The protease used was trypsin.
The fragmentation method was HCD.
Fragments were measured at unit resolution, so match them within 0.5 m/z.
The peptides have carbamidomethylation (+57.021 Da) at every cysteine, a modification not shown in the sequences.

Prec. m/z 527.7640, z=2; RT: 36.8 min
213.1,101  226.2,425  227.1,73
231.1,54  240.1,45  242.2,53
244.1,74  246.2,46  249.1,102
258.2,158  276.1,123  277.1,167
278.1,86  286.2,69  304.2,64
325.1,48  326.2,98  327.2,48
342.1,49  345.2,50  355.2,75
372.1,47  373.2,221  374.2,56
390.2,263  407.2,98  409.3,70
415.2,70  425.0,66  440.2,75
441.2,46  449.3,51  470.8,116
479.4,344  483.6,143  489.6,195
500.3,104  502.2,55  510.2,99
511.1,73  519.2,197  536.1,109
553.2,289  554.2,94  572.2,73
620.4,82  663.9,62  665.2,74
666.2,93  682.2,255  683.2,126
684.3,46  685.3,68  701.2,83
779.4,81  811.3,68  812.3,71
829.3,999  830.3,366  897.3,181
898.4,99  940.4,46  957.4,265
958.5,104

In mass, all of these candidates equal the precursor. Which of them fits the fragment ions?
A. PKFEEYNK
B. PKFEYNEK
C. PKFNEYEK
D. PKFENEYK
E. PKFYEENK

It is B, PKFEYNEK.

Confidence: very high, 99%
Peak assignments: 226.2 -> b(2), 258.2 -> y(2)-H2O, 276.1 -> y(2), 277.1 -> y(4)++, 345.2 -> a(3), 355.2 -> b(3)-H2O, 372.1 -> y(3)-H2O, 373.2 -> b(3), 374.2 -> b(3) isotope, 390.2 -> y(3), 415.2 -> y(6)++, 479.4 -> y(7)++, 502.2 -> b(4), 553.2 -> y(4), 554.2 -> y(4) isotope, 682.2 -> y(5), 683.2 -> y(5) isotope, 779.4 -> b(6), 811.3 -> y(6)-H2O, 812.3 -> y(6)-NH3, 829.3 -> y(6), 830.3 -> y(6) isotope, 940.4 -> y(7)-NH3, 957.4 -> y(7), 958.5 -> y(7) isotope